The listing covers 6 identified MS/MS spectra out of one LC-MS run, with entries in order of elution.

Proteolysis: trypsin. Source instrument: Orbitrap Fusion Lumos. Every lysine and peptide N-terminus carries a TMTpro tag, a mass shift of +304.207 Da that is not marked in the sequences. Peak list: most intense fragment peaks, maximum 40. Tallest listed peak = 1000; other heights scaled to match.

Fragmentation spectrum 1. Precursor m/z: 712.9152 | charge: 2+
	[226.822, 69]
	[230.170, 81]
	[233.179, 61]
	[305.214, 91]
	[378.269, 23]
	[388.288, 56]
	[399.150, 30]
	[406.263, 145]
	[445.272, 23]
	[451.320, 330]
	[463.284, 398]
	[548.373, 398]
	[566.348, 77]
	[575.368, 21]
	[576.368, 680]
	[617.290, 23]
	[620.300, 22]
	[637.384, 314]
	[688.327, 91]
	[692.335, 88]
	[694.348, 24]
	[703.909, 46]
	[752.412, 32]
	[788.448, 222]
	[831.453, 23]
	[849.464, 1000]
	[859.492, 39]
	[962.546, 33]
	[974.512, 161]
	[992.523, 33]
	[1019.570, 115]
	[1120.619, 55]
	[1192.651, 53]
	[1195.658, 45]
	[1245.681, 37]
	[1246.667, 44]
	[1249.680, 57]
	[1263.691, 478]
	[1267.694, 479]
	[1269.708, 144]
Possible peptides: {"TGIPDADK": "99%"}
Elemental formula: C50[13C]14H107N11[15N]4O20 | Theoretical neutral mass: 1423.8168 Da | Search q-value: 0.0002
Ion assignments:
| m/z | ion |
|---|---|
| 305.214 | tag ion |
| 378.269 | a1 |
| 399.150 | int(PDAD) |
| 406.263 | b1 |
| 445.272 | b2-H2O |
| 451.320 | y1 |
| 463.284 | b2 |
| 548.373 | a3 |
| 566.348 | y2 |
| 576.368 | b3 |
| 637.384 | y3 |
| 703.909 | prec-H2O²⁺ |
| 752.412 | y4 |
| 788.448 | b5 |
| 831.453 | y5-H2O |
| 849.464 | y5 |
| 859.492 | b6 |
| 962.546 | y6 |
| 974.512 | b7 |
| 1019.570 | y7 |

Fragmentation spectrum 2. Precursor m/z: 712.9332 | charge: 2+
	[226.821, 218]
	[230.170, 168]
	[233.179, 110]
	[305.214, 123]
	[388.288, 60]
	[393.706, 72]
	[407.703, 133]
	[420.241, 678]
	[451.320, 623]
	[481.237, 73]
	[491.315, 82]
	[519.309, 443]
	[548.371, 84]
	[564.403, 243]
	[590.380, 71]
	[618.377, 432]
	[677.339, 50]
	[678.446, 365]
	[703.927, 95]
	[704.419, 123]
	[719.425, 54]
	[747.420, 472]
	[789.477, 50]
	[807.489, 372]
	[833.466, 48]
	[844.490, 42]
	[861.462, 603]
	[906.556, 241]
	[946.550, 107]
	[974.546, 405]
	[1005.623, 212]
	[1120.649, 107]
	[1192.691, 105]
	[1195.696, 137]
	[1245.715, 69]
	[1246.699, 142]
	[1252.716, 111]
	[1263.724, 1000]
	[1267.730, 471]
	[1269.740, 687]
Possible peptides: {"DVVENIK": "99%"}
Elemental formula: C51[13C]14H111N11[15N]4O19 | Theoretical neutral mass: 1423.8532 Da | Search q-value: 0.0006
Ion assignments:
| m/z | ion |
|---|---|
| 305.214 | tag ion |
| 420.241 | b1 |
| 451.320 | y1 |
| 491.315 | a2 |
| 519.309 | b2 |
| 564.403 | y2 |
| 590.380 | a3 |
| 618.377 | b3 |
| 678.446 | y3 |
| 703.927 | prec-H2O²⁺ |
| 704.419 | prec-NH3²⁺ |
| 719.425 | a4 |
| 747.420 | b4 |
| 789.477 | y4-H2O |
| 807.489 | y4 |
| 833.466 | a5 |
| 861.462 | b5 |
| 906.556 | y5 |
| 946.550 | a6 |
| 974.546 | b6 |
| 1005.623 | y6 |

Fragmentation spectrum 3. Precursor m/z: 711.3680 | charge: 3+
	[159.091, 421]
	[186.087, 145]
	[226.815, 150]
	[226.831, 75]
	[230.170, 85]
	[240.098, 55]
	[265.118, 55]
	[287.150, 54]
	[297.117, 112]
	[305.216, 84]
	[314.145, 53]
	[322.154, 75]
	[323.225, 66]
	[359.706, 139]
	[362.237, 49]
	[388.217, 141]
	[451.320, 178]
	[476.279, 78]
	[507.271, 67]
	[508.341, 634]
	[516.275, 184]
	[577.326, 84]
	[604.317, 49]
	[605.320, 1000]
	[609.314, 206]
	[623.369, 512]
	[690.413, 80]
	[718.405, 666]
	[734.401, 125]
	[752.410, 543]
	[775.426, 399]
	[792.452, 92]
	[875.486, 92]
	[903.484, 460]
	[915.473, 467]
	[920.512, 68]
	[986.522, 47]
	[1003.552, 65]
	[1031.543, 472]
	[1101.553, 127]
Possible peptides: {"GGGELGQQWYEDGK": "99%"}
Elemental formula: C82[13C]14H144N20[15N]4O30 | Theoretical neutral mass: 2131.0831 Da | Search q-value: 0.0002
Ion assignments:
| m/z | ion |
|---|---|
| 159.091 | immonium W |
| 186.087 | int(GQ) |
| 305.216 | tag ion |
| 314.145 | int(GQQ) |
| 362.237 | b1 |
| 451.320 | y1 |
| 476.279 | b3 |
| 508.341 | y2 |
| 577.326 | a4 |
| 605.320 | b4 |
| 623.369 | y3 |
| 690.413 | a5 |
| 718.405 | b5 |
| 734.401 | y4-H2O |
| 752.410 | y4 |
| 775.426 | b6 |
| 875.486 | a7 |
| 903.484 | b7 |
| 915.473 | y5 |
| 1003.552 | a8 |
| 1031.543 | b8 |
| 1101.553 | y6 |

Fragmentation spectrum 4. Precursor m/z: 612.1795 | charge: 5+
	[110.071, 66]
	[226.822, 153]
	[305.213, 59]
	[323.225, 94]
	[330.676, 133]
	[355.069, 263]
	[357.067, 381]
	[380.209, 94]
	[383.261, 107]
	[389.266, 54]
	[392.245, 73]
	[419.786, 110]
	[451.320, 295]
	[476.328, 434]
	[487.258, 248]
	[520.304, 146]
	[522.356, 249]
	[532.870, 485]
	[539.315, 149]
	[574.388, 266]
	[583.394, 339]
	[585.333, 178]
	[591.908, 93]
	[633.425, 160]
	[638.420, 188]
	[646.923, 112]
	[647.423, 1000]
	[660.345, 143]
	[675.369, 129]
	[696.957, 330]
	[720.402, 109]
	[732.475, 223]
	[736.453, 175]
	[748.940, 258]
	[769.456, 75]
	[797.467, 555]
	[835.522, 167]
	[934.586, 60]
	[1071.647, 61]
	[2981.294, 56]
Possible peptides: {"KTLLTQVAPPGVTAHVVDVAK": "99%"}
Elemental formula: C121[13C]21H241N29[15N]6O37 | Theoretical neutral mass: 3055.8579 Da | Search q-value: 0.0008
Ion assignments:
| m/z | ion |
|---|---|
| 110.071 | immonium H |
| 305.213 | tag ion |
| 419.786 | b2²⁺ |
| 451.320 | y1 |
| 476.328 | b3²⁺ |
| 522.356 | y2 |
| 532.870 | b4²⁺ |
| 574.388 | b5-H2O²⁺ |
| 583.394 | b5²⁺ |
| 638.420 | b6-H2O²⁺ |
| 647.423 | b6²⁺ |
| 696.957 | b7²⁺ |
| 732.475 | b8²⁺ |
| 736.453 | y4 |
| 748.940 | y12²⁺ |
| 797.467 | y13²⁺ |
| 835.522 | y5 |
| 934.586 | y6 |
| 1071.647 | y7 |

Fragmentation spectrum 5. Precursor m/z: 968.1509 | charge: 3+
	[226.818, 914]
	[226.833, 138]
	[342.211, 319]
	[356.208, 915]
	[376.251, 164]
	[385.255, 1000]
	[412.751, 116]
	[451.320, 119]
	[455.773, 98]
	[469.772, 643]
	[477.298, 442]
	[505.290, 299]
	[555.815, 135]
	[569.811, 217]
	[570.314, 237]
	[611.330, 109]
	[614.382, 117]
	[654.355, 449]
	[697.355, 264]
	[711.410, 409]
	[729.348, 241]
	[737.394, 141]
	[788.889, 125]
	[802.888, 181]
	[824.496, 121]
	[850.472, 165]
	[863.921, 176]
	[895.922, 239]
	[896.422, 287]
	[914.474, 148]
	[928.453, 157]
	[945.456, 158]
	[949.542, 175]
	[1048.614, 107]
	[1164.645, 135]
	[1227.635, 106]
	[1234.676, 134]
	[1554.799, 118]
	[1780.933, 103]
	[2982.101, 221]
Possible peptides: {"ATPHINAEM[Oxidation]GDFADVVLM[Oxidation]PGDPLR": "99%"}
Elemental formula: C120[13C]7H201N31[15N]2O40S2 | Theoretical neutral mass: 2901.4326 Da | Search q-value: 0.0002
Ion assignments:
| m/z | ion |
|---|---|
| 356.208 | b4²⁺ |
| 376.251 | b1 |
| 385.255 | y3 |
| 412.751 | b5²⁺ |
| 469.772 | b6²⁺ |
| 477.298 | b2 |
| 505.290 | b7²⁺ |
| 569.811 | b8²⁺ |
| 570.314 | b8²⁺ M+1 |
| 654.355 | y6 |
| 711.410 | b4 |
| 729.348 | b11²⁺ |
| 737.394 | y7-CH4SO |
| 802.888 | b12²⁺ |
| 824.496 | b5 |
| 850.472 | y8-CH4SO |
| 895.922 | b14²⁺ |
| 896.422 | b14²⁺ M+1 |
| 914.474 | y8 |
| 945.456 | b15²⁺ |
| 949.542 | y9-CH4SO |
| 1048.614 | y10-CH4SO |
| 1227.635 | y11 |
| 1234.676 | y12-CH4SO |

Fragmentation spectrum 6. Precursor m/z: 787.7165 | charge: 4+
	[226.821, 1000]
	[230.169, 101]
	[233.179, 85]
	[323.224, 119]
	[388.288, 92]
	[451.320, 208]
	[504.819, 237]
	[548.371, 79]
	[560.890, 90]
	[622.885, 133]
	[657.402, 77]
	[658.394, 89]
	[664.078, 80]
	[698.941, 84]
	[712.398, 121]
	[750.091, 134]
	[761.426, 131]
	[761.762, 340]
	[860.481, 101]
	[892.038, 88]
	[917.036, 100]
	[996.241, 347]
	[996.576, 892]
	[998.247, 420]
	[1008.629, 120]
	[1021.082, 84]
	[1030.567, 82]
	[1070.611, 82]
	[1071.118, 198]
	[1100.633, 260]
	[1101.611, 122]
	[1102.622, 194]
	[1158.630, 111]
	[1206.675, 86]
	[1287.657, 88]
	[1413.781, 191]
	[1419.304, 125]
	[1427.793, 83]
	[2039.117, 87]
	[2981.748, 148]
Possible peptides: {"KGVDVHALKEQMLELLQQR": "99%"}
Elemental formula: C121[13C]21H242N32[15N]6O38S | Theoretical neutral mass: 3146.8420 Da | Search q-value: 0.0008
Ion assignments:
| m/z | ion |
|---|---|
| 504.819 | b4²⁺ |
| 622.885 | b6²⁺ |
| 657.402 | y5 |
| 658.394 | b7²⁺ |
| 664.078 | b10³⁺ |
| 860.481 | y11²⁺ |
| 917.036 | y12²⁺ |
| 1008.629 | b4 |
| 1021.082 | y14²⁺ |
| 1030.567 | y8 |
| 1070.611 | y15²⁺ |
| 1071.118 | y15²⁺ M+1 |
| 1158.630 | y9 |
| 1287.657 | y10 |